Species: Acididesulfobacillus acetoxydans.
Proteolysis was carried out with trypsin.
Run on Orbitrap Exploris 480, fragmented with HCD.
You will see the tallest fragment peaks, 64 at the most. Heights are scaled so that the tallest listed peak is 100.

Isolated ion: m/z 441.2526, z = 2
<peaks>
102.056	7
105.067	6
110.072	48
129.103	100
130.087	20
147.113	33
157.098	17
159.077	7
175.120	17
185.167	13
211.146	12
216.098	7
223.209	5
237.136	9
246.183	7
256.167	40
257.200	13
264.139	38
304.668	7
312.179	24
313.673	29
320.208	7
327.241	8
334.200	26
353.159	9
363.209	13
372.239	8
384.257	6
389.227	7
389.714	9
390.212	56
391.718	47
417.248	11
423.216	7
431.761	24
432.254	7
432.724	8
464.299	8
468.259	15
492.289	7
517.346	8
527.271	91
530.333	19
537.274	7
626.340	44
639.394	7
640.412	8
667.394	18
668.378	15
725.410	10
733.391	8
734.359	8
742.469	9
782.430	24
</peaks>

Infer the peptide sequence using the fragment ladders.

The precursor sits at m/z 441.2526 with charge 2+, so the neutral mass is 880.491 Da.

y series, read from the C-terminus, starting from water plus a proton (19.018):
y1 175.120: +156.102 = R
y(n) 390.212: +215.092 = a mass that would fit N + T, or Q + S
y(n) 527.271: +137.059 = H
y(n) 626.340: +99.069 = V
y(n) 725.410: +99.070 = V
y(n) 782.430: +57.020 = G
Interval from the last y ion to the full peptide (MH+): 99.07 = V

From a start of one proton (1.007), the b ions read from the N-terminal end:
b(n) 157.098: +156.091 = a mass that would fit R, or G + V
b(n) 256.167: +99.069 = V

Reading, N- to C-terminus: VGVVH<215.092>R (unresolved stretches are given as masses).

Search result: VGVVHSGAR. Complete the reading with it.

215.092 Da is SGA, whose residues add up to 215.091.
The whole peptide comes to 880.488 Da, against 880.491 measured.

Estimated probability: 99%
Matched peaks: 110.072 -> Imm-H, 129.103 -> a2, 157.098 -> b2, 175.120 -> y1, 216.098 -> internal SGA, 237.136 -> internal VH, 256.167 -> b3, 264.139 -> y5^2, 304.668 -> y6-18^2, 313.673 -> y6^2, 353.159 -> internal HSGA, 363.209 -> y7^2, 390.212 -> y4, 391.718 -> y8^2, 432.254 -> precursor-18^2, 527.271 -> y5, 626.340 -> y6, 725.410 -> y7, 782.430 -> y8